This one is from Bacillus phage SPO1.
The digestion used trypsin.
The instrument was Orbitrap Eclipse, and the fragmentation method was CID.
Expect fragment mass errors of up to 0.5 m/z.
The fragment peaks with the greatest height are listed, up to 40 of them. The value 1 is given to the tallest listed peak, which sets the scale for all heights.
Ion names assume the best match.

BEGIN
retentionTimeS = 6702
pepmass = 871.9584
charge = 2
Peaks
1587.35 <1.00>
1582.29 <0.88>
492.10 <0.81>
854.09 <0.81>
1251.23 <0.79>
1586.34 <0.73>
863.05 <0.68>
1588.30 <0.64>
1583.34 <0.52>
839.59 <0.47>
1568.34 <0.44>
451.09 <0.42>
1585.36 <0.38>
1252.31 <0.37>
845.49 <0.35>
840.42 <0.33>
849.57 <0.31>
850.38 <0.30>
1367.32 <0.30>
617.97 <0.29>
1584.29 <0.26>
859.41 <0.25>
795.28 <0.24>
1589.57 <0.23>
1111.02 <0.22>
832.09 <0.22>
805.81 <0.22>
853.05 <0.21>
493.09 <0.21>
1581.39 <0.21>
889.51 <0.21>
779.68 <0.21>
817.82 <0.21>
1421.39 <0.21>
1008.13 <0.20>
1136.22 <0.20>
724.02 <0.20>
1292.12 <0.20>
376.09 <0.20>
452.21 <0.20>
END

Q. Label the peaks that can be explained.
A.
  492.10 y4
  1251.23 b8
  863.05 precursor-H2O²⁺
  1568.34 b11
  1252.31 b8 isotope
  1367.32 y11
  617.97 b3
  493.09 y4 isotope
  1421.39 b10
  1008.13 b6
  1136.22 b7
  376.09 b1

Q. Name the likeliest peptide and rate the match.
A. (tmtpro)-AQNYNLQDAVFR
ID confidence: 98%